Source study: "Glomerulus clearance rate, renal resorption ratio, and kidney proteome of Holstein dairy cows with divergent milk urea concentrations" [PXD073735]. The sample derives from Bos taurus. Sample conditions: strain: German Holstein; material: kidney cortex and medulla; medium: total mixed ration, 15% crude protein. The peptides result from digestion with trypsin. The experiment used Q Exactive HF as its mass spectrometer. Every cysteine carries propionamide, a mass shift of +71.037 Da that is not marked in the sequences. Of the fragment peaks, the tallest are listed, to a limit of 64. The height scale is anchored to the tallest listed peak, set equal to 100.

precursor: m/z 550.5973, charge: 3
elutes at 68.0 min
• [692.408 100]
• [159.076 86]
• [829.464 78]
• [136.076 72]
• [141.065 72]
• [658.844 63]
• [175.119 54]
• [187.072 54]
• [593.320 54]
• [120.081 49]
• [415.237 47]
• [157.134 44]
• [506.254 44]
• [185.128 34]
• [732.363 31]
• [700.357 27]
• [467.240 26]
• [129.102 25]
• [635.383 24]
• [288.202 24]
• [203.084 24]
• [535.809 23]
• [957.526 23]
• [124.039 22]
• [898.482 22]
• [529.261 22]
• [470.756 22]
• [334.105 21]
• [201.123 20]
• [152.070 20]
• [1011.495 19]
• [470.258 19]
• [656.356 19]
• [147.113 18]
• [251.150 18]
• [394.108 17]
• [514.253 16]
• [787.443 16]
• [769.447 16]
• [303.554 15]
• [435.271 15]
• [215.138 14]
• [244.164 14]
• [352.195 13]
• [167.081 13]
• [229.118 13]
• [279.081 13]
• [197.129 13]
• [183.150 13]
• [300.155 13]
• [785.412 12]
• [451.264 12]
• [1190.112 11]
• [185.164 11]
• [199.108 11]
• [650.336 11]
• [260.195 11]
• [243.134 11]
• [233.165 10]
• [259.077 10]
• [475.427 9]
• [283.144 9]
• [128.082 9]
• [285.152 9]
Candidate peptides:
* GEM[+15.9949]MDLQHGSLFLR (high, 98%)
Modifications: oxidation on M3 | Formula: C70H112N20O22S2 | Error: -0.0 ppm | Bonds covered: 11 of 13 | Order not shown by the fragments: G1-E2, S10-L11
Annotation: 120.081 = imm F; 159.076 = a2; 175.119 = y1; 187.072 = b2; 201.123 = internal SL; 229.118 = internal DL; 279.081 = internal M[+15.9949]M; 288.202 = y2; 334.105 = b3; 394.108 = internal M[+15.9949]MD; 415.237 = y7++; 435.271 = y3; 470.258 = y8-H2O++; 470.756 = y8-NH3++; 529.261 = precursor-CH4SO+++; 535.809 = y9++; 593.320 = y10++; 635.383 = y5; 650.336 = y11-NH3++; 658.844 = y11++; 692.408 = y6; 700.357 = y12-CH4SO++; 732.363 = y12++; 829.464 = y7; 957.526 = y8